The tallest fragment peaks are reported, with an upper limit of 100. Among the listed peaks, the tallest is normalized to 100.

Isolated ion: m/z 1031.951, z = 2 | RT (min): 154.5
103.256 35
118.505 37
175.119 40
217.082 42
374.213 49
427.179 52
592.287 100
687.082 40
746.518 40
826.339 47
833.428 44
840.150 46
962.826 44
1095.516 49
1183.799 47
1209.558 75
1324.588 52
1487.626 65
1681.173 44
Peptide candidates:
* ESIDMYDNFDQISMAQR (0.99)
PTMs: none | Calculated mass: 2061.8772 Da | Explained intensity: 53% | Bond coverage: 8 of 16 | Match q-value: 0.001 | Order taken from the database: E1-S2, I3-Y6, F9-D10, Q11-I12, S13-M14, A15-Q16
Explained peaks: [(175.119, "y(1)"), (217.082, "b(2)"), (374.213, "y(3)"), (427.179, "b(4)-H2O"), (592.287, "y(5)"), (833.428, "y(7)"), (1095.516, "y(9)"), (1209.558, "y(10)"), (1324.588, "y(11)")]

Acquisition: Organism(s): Physcomitrium patens. Recorded for this sample: material: protonema; treatment: low light; mixed genotypes: wild type background (plastid roGFP2 sensor line) and gr1 knockout. The digest was prepared with trypsin. For these measurements the instrument was Q Exactive and fragmentation was done by HCD.